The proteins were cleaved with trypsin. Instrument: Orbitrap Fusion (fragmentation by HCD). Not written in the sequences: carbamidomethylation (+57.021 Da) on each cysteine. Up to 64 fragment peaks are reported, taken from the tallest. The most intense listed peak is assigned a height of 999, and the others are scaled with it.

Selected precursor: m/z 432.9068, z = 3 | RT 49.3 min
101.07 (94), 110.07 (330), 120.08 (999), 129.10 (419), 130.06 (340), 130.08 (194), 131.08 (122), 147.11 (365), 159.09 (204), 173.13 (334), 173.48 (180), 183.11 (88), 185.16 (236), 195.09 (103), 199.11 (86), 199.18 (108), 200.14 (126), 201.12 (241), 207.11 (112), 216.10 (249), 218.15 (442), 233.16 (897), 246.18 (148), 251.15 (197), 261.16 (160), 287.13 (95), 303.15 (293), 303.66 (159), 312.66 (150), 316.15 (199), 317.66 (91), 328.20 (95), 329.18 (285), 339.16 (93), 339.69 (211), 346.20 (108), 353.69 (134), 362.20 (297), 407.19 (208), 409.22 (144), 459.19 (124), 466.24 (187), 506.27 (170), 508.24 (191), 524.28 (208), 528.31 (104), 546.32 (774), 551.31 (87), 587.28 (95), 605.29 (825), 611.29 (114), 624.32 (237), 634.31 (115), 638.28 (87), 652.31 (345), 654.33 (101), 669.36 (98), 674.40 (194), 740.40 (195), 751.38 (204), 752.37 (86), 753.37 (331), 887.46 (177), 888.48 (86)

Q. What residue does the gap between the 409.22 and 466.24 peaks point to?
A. Gap of 57.02 observed, consistent with residue mass 57.02 for glycine (G).

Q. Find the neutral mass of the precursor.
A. That works out to 1295.699 Da: (m/z − 1.00728) × 3.

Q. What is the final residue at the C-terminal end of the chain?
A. Lysine (K).

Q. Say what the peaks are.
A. 147.11 (y1+ +K); 218.15 (y2+ +A); 346.20 (y3+ +Q); 546.32 (y5+ +LS); 888.48 (y8+ +GWV); 409.22 (b4+); 466.24 (b5+ +G); 652.31 (b6+ +W); 751.38 (b7+ +V); 129.10 (y1-H2O+); 130.08 (y1-NH3+); 200.14 (y2-H2O+); 201.12 (y2-NH3+); 328.20 (y3-H2O+); 329.18 (y3-NH3+); 528.31 (y5-H2O+); 634.31 (b6-H2O+); 317.66 (b6-H2O++); 131.08 (a2+); 624.32 (a6+); 287.13 (int. SQA); 101.07 (imm Q); 110.07 (imm H); 159.09 (imm W)

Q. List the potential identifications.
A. GTLHGWVLSQAK
P(correct): 0.99
Competing matches: n/a

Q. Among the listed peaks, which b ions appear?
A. b4, b5, b6 and b7.

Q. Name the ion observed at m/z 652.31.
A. m/z 652.31 is identified as b6+, representing the first 6 residues (GTLHGW), charge 1+.